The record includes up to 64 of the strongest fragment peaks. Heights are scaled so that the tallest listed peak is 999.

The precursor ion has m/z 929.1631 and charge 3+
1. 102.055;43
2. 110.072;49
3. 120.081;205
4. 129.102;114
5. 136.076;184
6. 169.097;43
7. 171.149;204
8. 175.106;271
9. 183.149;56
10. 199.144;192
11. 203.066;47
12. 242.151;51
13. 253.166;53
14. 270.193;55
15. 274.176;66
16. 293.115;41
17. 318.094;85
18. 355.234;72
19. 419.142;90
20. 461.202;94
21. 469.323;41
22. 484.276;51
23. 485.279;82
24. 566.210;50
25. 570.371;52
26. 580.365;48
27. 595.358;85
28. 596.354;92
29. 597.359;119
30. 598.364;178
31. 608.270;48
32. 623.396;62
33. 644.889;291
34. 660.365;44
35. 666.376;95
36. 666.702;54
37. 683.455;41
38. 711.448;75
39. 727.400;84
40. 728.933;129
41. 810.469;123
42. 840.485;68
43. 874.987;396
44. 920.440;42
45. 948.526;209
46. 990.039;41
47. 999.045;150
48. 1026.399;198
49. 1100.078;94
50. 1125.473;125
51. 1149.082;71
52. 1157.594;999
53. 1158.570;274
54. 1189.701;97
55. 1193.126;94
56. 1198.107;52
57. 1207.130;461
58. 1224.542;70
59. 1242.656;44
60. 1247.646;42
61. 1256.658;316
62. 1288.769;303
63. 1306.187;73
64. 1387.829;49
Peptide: IRKGPAPLNLEVPAYEFTSDDVVVVG - 0.99
PTMs: none | Theoretical neutral mass: 2784.4698 Da | Matched intensity: 71% | Bond coverage: 14 of 25 | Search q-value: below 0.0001 | Source protein: Cytochrome b-c1 complex subunit Rieske, mitochondrial (Uqcrfs1, Q9CR68) | Protein positions: 249-274 | Measured neutral mass: 2784.467 Da | Stretches of unproven order: I1-R2, K3-A6, P7-E11, P13-A14, S19-D20, V25-G26
Peaks accounted for: 1157.594 is b21^2 | 1207.130 is b22^2 | 874.987 is b16^2 | 1256.658 is b23^2 | 1288.769 is b12 | 644.889 is b12^2 | 175.106 is y2 | 948.526 is b17^2 | 120.081 is Imm-F | 171.149 is int. VV-CO | 199.144 is int. VV | 136.076 is Imm-Y | 999.045 is b18^2 | 728.933 is b14^2 | 810.469 is b15^2 | 1189.701 is b11 | 1100.078 is b20^2 | 461.202 is int. PAYE | 419.142 is int. TSDD | 318.094 is int. SDD | 595.358 is b11^2 | 1306.187 is b24^2 | 355.234 is y4-H2O | 1149.082 is b21-NH3^2 | 274.176 is y3 | 623.396 is b6 | 270.193 is b2 | 253.166 is b2-NH3 | 1198.107 is b22-H2O^2 | 608.270 is int. PAYEF | 203.066 is int. SD | 169.097 is int. PA | 102.055 is Imm-E | 1247.646 is b23-H2O^2 | 293.115 is int. YE | 990.039 is b18-H2O^2

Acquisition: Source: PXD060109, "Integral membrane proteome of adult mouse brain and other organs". The sample under study is from Mus musculus. The proteins were cleaved with trypsin.